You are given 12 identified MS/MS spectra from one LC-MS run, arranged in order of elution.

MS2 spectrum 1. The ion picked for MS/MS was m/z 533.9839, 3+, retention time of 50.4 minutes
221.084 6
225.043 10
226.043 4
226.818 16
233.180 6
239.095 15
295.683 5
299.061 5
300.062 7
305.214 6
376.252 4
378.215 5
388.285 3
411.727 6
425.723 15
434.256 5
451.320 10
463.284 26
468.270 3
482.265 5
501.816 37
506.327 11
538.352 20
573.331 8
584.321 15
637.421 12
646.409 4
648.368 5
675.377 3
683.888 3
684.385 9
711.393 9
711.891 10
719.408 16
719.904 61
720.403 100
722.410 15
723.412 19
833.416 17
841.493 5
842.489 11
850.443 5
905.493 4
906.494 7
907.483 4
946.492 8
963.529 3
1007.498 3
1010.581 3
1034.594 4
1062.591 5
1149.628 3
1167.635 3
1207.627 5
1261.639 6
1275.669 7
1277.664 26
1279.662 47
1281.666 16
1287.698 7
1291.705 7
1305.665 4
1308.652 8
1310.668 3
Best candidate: [TMTpro]-ERMEIVSK[TMTpro] (firm)
Fragment annotation:
221.084 6 ?
225.043 10 ?
226.043 4 ?
226.818 16 ?
233.180 6 ?
239.095 15 ?
295.683 5 b2++
299.061 5 ?
300.062 7 ?
305.214 6 whole tag
376.252 4 ?
378.215 5 ?
388.285 3 ?
411.727 6 ?
425.723 15 b4++
434.256 5 b1
451.320 10 y1
463.284 26 ?
468.270 3 ?
482.265 5 b5++
501.816 37 ?
506.327 11 ?
538.352 20 y2
573.331 8 b2-NH3
584.321 15 ?
637.421 12 y3
646.409 4 ?
648.368 5 ?
675.377 3 ?
683.888 3 ?
684.385 9 ?
711.393 9 ?
711.891 10 ?
719.408 16 ?
719.904 61 ?
720.403 100 ?
722.410 15 ?
723.412 19 ?
833.416 17 b4-NH3
841.493 5 ?
842.489 11 ?
850.443 5 b4
905.493 4 ?
906.494 7 ?
907.483 4 ?
946.492 8 b5-NH3
963.529 3 b5
1007.498 3 ?
1010.581 3 y6
1034.594 4 a6
1062.591 5 b6
1149.628 3 b7
1167.635 3 ?
1207.627 5 ?
1261.639 6 ?
1275.669 7 ?
1277.664 26 ?
1279.662 47 ?
1281.666 16 ?
1287.698 7 ?
1291.705 7 ?
1305.665 4 ?
1308.652 8 ?
1310.668 3 ?

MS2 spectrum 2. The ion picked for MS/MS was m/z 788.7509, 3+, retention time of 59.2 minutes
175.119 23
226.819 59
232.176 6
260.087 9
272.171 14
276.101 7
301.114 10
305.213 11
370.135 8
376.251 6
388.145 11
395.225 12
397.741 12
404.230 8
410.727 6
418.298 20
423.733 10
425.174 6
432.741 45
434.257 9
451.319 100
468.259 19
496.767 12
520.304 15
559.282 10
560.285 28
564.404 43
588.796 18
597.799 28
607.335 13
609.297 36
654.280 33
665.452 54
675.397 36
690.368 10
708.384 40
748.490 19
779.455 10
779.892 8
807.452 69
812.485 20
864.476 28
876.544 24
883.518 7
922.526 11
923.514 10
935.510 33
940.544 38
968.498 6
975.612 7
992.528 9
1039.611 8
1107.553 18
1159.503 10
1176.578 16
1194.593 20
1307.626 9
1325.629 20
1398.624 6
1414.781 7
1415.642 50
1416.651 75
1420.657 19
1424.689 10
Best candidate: [TMTpro]-SQSTVGAGDSMVGAM[Oxidation]TLK[TMTpro] (firm)
Fragment annotation:
175.119 23 ?
226.819 59 ?
232.176 6 ?
260.087 9 GDS internal
272.171 14 ?
276.101 7 GAM[Oxidation] internal
301.114 10 GAGD internal
305.213 11 whole tag
370.135 8 ?
376.251 6 ?
388.145 11 ?
395.225 12 ?
397.741 12 y4-H2O++
404.230 8 ?
410.727 6 ?
418.298 20 ?
423.733 10 ?
425.174 6 ?
432.741 45 ?
434.257 9 ?
451.319 100 y1
468.259 19 ?
496.767 12 ?
520.304 15 b2
559.282 10 ?
560.285 28 ?
564.404 43 y2
588.796 18 ?
597.799 28 ?
607.335 13 b3
609.297 36 ?
654.280 33 ?
665.452 54 y3
675.397 36 ?
690.368 10 b4-H2O
708.384 40 b4
748.490 19 y4-CH4SO
779.455 10 a5
779.892 8 ?
807.452 69 b5
812.485 20 y4
864.476 28 b6
876.544 24 y6-CH4SO
883.518 7 y5
922.526 11 y6-H2O
923.514 10 y6-NH3
935.510 33 b7
940.544 38 y6
968.498 6 ?
975.612 7 y7-CH4SO
992.528 9 b8
1039.611 8 y7
1107.553 18 b9
1159.503 10 ?
1176.578 16 b10-H2O
1194.593 20 b10
1307.626 9 b11-H2O
1325.629 20 b11
1398.624 6 ?
1414.781 7 ?
1415.642 50 ?
1416.651 75 ?
1420.657 19 ?
1424.689 10 b12

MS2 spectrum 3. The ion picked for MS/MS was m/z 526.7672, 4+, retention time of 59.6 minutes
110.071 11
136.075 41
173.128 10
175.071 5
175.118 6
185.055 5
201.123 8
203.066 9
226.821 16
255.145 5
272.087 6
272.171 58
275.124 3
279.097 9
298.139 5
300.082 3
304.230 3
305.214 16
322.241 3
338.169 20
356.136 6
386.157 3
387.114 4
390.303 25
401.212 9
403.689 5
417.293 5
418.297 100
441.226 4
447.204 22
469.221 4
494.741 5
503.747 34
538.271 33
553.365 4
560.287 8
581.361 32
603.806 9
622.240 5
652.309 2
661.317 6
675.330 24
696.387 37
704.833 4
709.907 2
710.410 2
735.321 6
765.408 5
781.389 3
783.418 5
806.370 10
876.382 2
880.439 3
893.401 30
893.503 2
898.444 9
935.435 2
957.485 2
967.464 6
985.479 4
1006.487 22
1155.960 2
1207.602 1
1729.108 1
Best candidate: [TMTpro]-IYDSDSILSMHHEPR (firm)
Fragment annotation:
110.071 11 H immonium
136.075 41 Y immonium
173.128 10 SI-CO internal
175.071 5 DS-CO internal
175.118 6 y1
185.055 5 DS-H2O internal
201.123 8 SI internal
203.066 9 DS internal
226.821 16 ?
255.145 5 y2-NH3
272.087 6 ?
272.171 58 y2
275.124 3 HH internal
279.097 9 YD internal
298.139 5 ?
300.082 3 ?
304.230 3 ?
305.214 16 whole tag
322.241 3 ?
338.169 20 y5++
356.136 6 SMH internal
386.157 3 ?
387.114 4 ?
390.303 25 a1
401.212 9 y3
403.689 5 y6++
417.293 5 ?
418.297 100 b1
441.226 4 ?
447.204 22 y7++
469.221 4 LSMH internal
494.741 5 y8-H2O++
503.747 34 y8++
538.271 33 y4
553.365 4 a2
560.287 8 y9++
581.361 32 b2
603.806 9 y10++
622.240 5 ?
652.309 2 y11-H2O++
661.317 6 y11++
675.330 24 y5
696.387 37 b3
704.833 4 y12++
709.907 2 ?
710.410 2 ?
735.321 6 ?
765.408 5 b4-H2O
781.389 3 ?
783.418 5 b4
806.370 10 y6
876.382 2 y7-NH3
880.439 3 b5-H2O
893.401 30 y7
893.503 2 ?
898.444 9 b5
935.435 2 ?
957.485 2 a6
967.464 6 b6-H2O
985.479 4 b6
1006.487 22 y8
1155.960 2 ?
1207.602 1 ?
1729.108 1 ?

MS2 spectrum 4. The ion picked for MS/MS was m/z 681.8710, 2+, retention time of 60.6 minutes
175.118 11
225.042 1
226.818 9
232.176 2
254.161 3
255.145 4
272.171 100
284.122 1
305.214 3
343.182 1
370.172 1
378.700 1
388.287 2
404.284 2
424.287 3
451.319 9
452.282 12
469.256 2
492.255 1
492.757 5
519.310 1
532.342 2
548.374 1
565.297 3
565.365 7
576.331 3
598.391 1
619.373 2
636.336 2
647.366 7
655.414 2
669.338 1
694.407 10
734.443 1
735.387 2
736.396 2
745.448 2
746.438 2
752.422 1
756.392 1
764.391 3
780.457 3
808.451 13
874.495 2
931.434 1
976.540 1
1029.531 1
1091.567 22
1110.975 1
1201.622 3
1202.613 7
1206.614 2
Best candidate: [TMTpro]-FLENPADPR (firm)
Fragment annotation:
175.118 11 y1
225.042 1 ?
226.818 9 ?
232.176 2 ?
254.161 3 y2-H2O
255.145 4 y2-NH3
272.171 100 y2
284.122 1 PAD internal
305.214 3 whole tag
343.182 1 ?
370.172 1 y3-NH3
378.700 1 ?
388.287 2 ?
404.284 2 ?
424.287 3 a1
451.319 9 ?
452.282 12 b1
469.256 2 ?
492.255 1 ?
492.757 5 ?
519.310 1 ?
532.342 2 ?
548.374 1 ?
565.297 3 ?
565.365 7 b2
576.331 3 ?
598.391 1 ?
619.373 2 ?
636.336 2 ?
647.366 7 ?
655.414 2 ?
669.338 1 ?
694.407 10 b3
734.443 1 ?
735.387 2 ?
736.396 2 ?
745.448 2 ?
746.438 2 ?
752.422 1 ?
756.392 1 ?
764.391 3 ?
780.457 3 a4
808.451 13 b4
874.495 2 ?
931.434 1 ?
976.540 1 b6
1029.531 1 ?
1091.567 22 b7
1110.975 1 ?
1201.622 3 ?
1202.613 7 ?
1206.614 2 ?

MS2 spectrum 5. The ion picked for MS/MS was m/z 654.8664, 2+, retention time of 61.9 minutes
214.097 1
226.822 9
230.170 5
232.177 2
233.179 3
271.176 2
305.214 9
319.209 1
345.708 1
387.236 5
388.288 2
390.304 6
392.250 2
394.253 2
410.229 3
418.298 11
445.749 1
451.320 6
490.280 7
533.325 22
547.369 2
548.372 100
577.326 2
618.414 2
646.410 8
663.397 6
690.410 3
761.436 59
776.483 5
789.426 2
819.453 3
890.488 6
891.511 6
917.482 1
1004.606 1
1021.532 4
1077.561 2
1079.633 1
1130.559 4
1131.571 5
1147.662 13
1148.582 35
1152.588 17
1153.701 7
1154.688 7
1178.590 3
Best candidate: [TMTpro]-SQGLEAMIR (good)
Fragment annotation:
214.097 1 ?
226.822 9 ?
230.170 5 ?
232.177 2 ?
233.179 3 ?
271.176 2 y2-NH3
305.214 9 whole tag
319.209 1 ?
345.708 1 ?
387.236 5 ?
388.288 2 ?
390.304 6 ?
392.250 2 b1
394.253 2 ?
410.229 3 ?
418.298 11 ?
445.749 1 ?
451.320 6 ?
490.280 7 y4
533.325 22 ?
547.369 2 ?
548.372 100 ?
577.326 2 b3
618.414 2 ?
646.410 8 ?
663.397 6 ?
690.410 3 b4
761.436 59 ?
776.483 5 ?
789.426 2 y7
819.453 3 b5
890.488 6 b6
891.511 6 ?
917.482 1 y8
1004.606 1 ?
1021.532 4 b7
1077.561 2 ?
1079.633 1 ?
1130.559 4 ?
1131.571 5 ?
1147.662 13 ?
1148.582 35 ?
1152.588 17 ?
1153.701 7 ?
1154.688 7 ?
1178.590 3 ?

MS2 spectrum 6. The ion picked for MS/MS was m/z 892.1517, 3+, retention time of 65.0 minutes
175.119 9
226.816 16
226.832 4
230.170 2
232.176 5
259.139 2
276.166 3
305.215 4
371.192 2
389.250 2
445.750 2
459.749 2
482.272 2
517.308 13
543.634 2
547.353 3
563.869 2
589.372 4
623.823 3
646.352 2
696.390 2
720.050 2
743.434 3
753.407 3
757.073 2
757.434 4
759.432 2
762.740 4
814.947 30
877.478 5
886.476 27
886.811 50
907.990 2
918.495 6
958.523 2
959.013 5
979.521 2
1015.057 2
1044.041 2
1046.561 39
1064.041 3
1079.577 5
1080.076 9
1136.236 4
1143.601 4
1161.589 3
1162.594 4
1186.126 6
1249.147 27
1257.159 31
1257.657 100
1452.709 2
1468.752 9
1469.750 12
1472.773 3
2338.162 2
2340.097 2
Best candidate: [TMTpro]-QREAEYK[TMTpro]DWTIEQITR (firm)
Fragment annotation:
175.119 9 y1
226.816 16 ?
226.832 4 ?
230.170 2 ?
232.176 5 ?
259.139 2 y2-NH3
276.166 3 y2
305.215 4 whole tag
371.192 2 IEQ internal
389.250 2 y3
445.750 2 ?
459.749 2 b5++
482.272 2 ?
517.308 13 y4
543.634 2 ?
547.353 3 ?
563.869 2 ?
589.372 4 b2
623.823 3 ?
646.352 2 y5
696.390 2 ?
720.050 2 ?
743.434 3 ?
753.407 3 ?
757.073 2 ?
757.434 4 b7++
759.432 2 y6
762.740 4 ?
814.947 30 b8++
877.478 5 ?
886.476 27 prec-NH3+++
886.811 50 prec-NH3+++ M+1
907.990 2 b9++
918.495 6 b5
958.523 2 ?
959.013 5 ?
979.521 2 ?
1015.057 2 b11++
1044.041 2 ?
1046.561 39 y8
1064.041 3 ?
1079.577 5 b12++
1080.076 9 b12++ M+1
1136.236 4 ?
1143.601 4 b13++
1161.589 3 y9
1162.594 4 y9 M+1
1186.126 6 ?
1249.147 27 ?
1257.159 31 ?
1257.657 100 ?
1452.709 2 ?
1468.752 9 ?
1469.750 12 ?
1472.773 3 ?
2338.162 2 ?
2340.097 2 ?

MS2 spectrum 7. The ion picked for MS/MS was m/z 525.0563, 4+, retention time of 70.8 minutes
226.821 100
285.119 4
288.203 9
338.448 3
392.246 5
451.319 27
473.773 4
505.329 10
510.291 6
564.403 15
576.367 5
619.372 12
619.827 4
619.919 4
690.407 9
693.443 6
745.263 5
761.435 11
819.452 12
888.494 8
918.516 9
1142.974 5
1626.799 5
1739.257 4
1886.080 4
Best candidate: [TMTpro]-SINAEVTNSAIELK[TMTpro] (firm)
Fragment annotation:
226.821 100 ?
285.119 4 ?
288.203 9 ?
338.448 3 ?
392.246 5 b1
451.319 27 y1
473.773 4 ?
505.329 10 b2
510.291 6 ?
564.403 15 y2
576.367 5 ?
619.372 12 b3
619.827 4 ?
619.919 4 ?
690.407 9 b4
693.443 6 y3
745.263 5 ?
761.435 11 ?
819.452 12 b5
888.494 8 ?
918.516 9 b6
1142.974 5 ?
1626.799 5 ?
1739.257 4 ?
1886.080 4 ?

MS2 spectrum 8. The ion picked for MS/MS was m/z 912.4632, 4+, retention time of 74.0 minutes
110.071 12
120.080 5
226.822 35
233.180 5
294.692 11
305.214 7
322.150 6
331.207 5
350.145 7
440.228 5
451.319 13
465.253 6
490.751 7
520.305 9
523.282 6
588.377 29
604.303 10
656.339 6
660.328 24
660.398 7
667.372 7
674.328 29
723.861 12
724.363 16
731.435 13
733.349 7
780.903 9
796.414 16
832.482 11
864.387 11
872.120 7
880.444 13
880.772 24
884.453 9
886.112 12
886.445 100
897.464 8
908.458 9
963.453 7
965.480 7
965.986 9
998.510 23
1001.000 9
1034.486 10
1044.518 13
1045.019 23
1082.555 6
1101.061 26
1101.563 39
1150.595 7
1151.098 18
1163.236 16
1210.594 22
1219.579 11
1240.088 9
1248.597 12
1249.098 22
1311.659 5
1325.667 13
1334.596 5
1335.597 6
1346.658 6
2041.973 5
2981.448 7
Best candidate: [TMTpro]-NTFETTPDHVLSAYK[TMTpro]DNAAVMEGSEVGR (firm)
Fragment annotation:
110.071 12 H immonium
120.080 5 F immonium
226.822 35 ?
233.180 5 ?
294.692 11 ?
305.214 7 whole tag
322.150 6 ?
331.207 5 y3
350.145 7 PDH internal
440.228 5 ?
451.319 13 ?
465.253 6 ?
490.751 7 ?
520.305 9 b2
523.282 6 ?
588.377 29 ?
604.303 10 y6
656.339 6 ?
660.328 24 ?
660.398 7 ?
667.372 7 b3
674.328 29 b9++
723.861 12 b10++
724.363 16 b10++ M+1
731.435 13 ?
733.349 7 y7
780.903 9 ?
796.414 16 b4
832.482 11 ?
864.387 11 y8
872.120 7 ?
880.444 13 ?
880.772 24 ?
884.453 9 ?
886.112 12 ?
886.445 100 ?
897.464 8 b5
908.458 9 ?
963.453 7 y9
965.480 7 y15++
965.986 9 y15++ M+1
998.510 23 b6
1001.000 9 y16++
1034.486 10 y10
1044.518 13 y17++
1045.019 23 y17++ M+1
1082.555 6 ?
1101.061 26 y18++
1101.563 39 y18++ M+1
1150.595 7 y19++
1151.098 18 y19++ M+1
1163.236 16 ?
1210.594 22 b8
1219.579 11 y12
1240.088 9 ?
1248.597 12 ?
1249.098 22 ?
1311.659 5 ?
1325.667 13 ?
1334.596 5 y13
1335.597 6 y13 M+1
1346.658 6 ?
2041.973 5 ?
2981.448 7 ?

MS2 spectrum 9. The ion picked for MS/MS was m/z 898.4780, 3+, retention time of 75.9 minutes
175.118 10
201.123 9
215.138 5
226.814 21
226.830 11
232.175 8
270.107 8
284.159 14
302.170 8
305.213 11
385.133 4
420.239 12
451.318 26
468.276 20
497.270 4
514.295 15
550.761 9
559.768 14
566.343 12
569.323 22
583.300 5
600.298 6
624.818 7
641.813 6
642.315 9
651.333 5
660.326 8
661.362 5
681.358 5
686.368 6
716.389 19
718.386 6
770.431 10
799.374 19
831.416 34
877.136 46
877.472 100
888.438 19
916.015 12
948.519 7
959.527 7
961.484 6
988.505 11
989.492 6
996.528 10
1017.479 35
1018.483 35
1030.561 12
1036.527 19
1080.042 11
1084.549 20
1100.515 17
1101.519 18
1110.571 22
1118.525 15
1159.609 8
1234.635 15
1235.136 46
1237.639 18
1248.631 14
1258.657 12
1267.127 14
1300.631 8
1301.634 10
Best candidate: [TMTpro]-DYTDGM[Oxidation]K[TMTpro]VEALANFPIER (good)
Fragment annotation:
175.118 10 y1
201.123 9 ?
215.138 5 ?
226.814 21 ?
226.830 11 ?
232.175 8 ?
270.107 8 ?
284.159 14 ?
302.170 8 ?
305.213 11 whole tag
385.133 4 ?
420.239 12 b1
451.318 26 ?
468.276 20 ?
497.270 4 y4-NH3
514.295 15 y4
550.761 9 ?
559.768 14 ?
566.343 12 ?
569.323 22 ?
583.300 5 b2
600.298 6 ?
624.818 7 ?
641.813 6 ?
642.315 9 ?
651.333 5 ?
660.326 8 ?
661.362 5 y5
681.358 5 ?
686.368 6 ?
716.389 19 ?
718.386 6 ?
770.431 10 ?
799.374 19 b4
831.416 34 ?
877.136 46 prec-CH4SO+++
877.472 100 prec-CH4SO+++ M+1
888.438 19 ?
916.015 12 ?
948.519 7 ?
959.527 7 y8
961.484 6 ?
988.505 11 ?
989.492 6 ?
996.528 10 y15-H2O++
1017.479 35 ?
1018.483 35 ?
1030.561 12 y9
1036.527 19 ?
1080.042 11 ?
1084.549 20 ?
1100.515 17 ?
1101.519 18 ?
1110.571 22 ?
1118.525 15 ?
1159.609 8 y10
1234.635 15 ?
1235.136 46 ?
1237.639 18 ?
1248.631 14 ?
1258.657 12 ?
1267.127 14 ?
1300.631 8 ?
1301.634 10 ?
Likely interfering peptide: [TMTpro]-YTFDGETVTLSPSQGVNQLHGGPEGFDK[TMTpro] [z=4] - y1 451.318, y2 566.343, b2 569.323, b3 716.389, y4 770.431, b4 831.416, b5 888.438, b6 1017.479, y8 1110.571, b7 1118.525

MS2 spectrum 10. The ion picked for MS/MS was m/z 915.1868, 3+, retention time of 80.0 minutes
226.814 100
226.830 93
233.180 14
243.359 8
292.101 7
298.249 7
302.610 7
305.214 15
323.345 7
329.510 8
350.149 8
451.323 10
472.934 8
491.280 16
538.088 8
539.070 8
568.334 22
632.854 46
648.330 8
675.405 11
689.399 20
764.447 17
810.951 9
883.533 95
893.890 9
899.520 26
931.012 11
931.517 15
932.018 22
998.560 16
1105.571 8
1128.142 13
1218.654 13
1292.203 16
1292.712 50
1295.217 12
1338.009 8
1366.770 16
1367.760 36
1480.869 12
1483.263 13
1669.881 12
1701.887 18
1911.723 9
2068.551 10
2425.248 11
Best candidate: [TMTpro]-GEPK[TMTpro]DELPTGIDPLTLNAVR (good)
Fragment annotation:
226.814 100 ?
226.830 93 ?
233.180 14 ?
243.359 8 ?
292.101 7 ?
298.249 7 ?
302.610 7 ?
305.214 15 whole tag
323.345 7 ?
329.510 8 ?
350.149 8 ?
451.323 10 ?
472.934 8 ?
491.280 16 b2
538.088 8 ?
539.070 8 ?
568.334 22 b5++
632.854 46 b6++
648.330 8 ?
675.405 11 ?
689.399 20 b7++
764.447 17 ?
810.951 9 ?
883.533 95 y8
893.890 9 ?
899.520 26 ?
931.012 11 b12++
931.517 15 b12++ M+1
932.018 22 b12++ M+2
998.560 16 y9
1105.571 8 ?
1128.142 13 ?
1218.654 13 ?
1292.203 16 ?
1292.712 50 ?
1295.217 12 ?
1338.009 8 ?
1366.770 16 y13
1367.760 36 ?
1480.869 12 ?
1483.263 13 ?
1669.881 12 ?
1701.887 18 ?
1911.723 9 ?
2068.551 10 ?
2425.248 11 ?

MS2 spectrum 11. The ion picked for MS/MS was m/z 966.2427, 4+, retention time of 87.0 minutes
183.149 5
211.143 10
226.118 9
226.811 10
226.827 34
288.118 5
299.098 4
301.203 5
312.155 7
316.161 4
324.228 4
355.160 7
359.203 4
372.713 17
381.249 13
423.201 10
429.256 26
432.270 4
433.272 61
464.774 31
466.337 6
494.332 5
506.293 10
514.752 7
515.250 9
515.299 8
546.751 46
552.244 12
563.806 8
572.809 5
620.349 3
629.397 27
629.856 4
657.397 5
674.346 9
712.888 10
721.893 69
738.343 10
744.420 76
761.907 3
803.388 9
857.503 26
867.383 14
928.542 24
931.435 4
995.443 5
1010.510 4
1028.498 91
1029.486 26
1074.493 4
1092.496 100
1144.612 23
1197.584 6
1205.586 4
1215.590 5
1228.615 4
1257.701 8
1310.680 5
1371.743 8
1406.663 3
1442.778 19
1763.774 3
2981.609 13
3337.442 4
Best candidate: [TMTpro]-QPVDIATDLNAPILGLYGGQDNSIPQESVETM[Oxidation]R (firm)
Fragment annotation:
183.149 5 PI-CO internal
211.143 10 PI internal
226.118 9 PQ internal
226.811 10 ?
226.827 34 ?
288.118 5 ATD internal
299.098 4 ?
301.203 5 ?
312.155 7 PVD internal
316.161 4 ?
324.228 4 PIL internal
355.160 7 PQE internal
359.203 4 y3-CH4SO
372.713 17 ?
381.249 13 PILG internal
423.201 10 y3
429.256 26 ?
432.270 4 ?
433.272 61 b1
464.774 31 ?
466.337 6 ?
494.332 5 PILGL internal
506.293 10 ?
514.752 7 y9-CH4SO++
515.250 9 ?
515.299 8 ?
546.751 46 y9++
552.244 12 y4
563.806 8 ?
572.809 5 ?
620.349 3 ?
629.397 27 b3
629.856 4 ?
657.397 5 PILGLY internal
674.346 9 y6-CH4SO
712.888 10 ?
721.893 69 ?
738.343 10 y6
744.420 76 b4
761.907 3 ?
803.388 9 y7-CH4SO
857.503 26 b5
867.383 14 y7
928.542 24 b6
931.435 4 ?
995.443 5 y8
1010.510 4 ?
1028.498 91 y9-CH4SO
1029.486 26 ?
1074.493 4 y9-H2O
1092.496 100 y9
1144.612 23 b8
1197.584 6 ?
1205.586 4 y10
1215.590 5 ?
1228.615 4 y11-CH4SO
1257.701 8 b9
1310.680 5 ?
1371.743 8 b10
1406.663 3 y12
1442.778 19 b11
1763.774 3 y16
2981.609 13 ?
3337.442 4 ?

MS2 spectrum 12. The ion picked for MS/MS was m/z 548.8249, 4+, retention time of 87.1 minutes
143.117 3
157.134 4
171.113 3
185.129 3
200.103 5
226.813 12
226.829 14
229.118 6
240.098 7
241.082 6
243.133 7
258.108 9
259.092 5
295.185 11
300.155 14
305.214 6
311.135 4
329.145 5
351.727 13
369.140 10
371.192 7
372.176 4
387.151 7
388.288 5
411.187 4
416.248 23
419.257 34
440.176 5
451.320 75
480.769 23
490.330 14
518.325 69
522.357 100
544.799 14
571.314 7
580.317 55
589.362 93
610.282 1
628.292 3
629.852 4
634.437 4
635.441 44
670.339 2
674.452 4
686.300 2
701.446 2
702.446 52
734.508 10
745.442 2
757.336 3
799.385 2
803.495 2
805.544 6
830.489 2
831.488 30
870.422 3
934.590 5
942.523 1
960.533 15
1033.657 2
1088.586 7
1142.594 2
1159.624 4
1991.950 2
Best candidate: [TMTpro]-NVALEEQAVEAVLAK[TMTpro] (firm)
Fragment annotation:
143.117 3 VA-CO internal
157.134 4 AL-CO internal
171.113 3 VA internal
185.129 3 AL internal
200.103 5 QA internal
226.813 12 ?
226.829 14 ?
229.118 6 VE internal
240.098 7 EQ-H2O internal
241.082 6 EE-H2O internal
243.133 7 LE internal
258.108 9 EQ internal
259.092 5 EE internal
295.185 11 ?
300.155 14 AVE internal
305.214 6 whole tag
311.135 4 EQA-H2O internal
329.145 5 EQA internal
351.727 13 ?
369.140 10 EEQ-H2O internal
371.192 7 AVEA internal
372.176 4 LEE internal
387.151 7 EEQ internal
388.288 5 ?
411.187 4 ?
416.248 23 ?
419.257 34 b1
440.176 5 ?
451.320 75 y1
480.769 23 ?
490.330 14 a2
518.325 69 b2
522.357 100 y2
544.799 14 ?
571.314 7 ?
580.317 55 ?
589.362 93 b3
610.282 1 ?
628.292 3 ?
629.852 4 ?
634.437 4 ?
635.441 44 y3
670.339 2 ?
674.452 4 a4
686.300 2 ?
701.446 2 ?
702.446 52 b4
734.508 10 y4
745.442 2 ?
757.336 3 ?
799.385 2 ?
803.495 2 a5
805.544 6 y5
830.489 2 ?
831.488 30 b5
870.422 3 ?
934.590 5 y6
942.523 1 b6-H2O
960.533 15 b6
1033.657 2 y7
1088.586 7 b7
1142.594 2 b8-NH3
1159.624 4 b8
1991.950 2 ?

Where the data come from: The peptides come from proteins digested with trypsin. Data acquired on Orbitrap Fusion Lumos.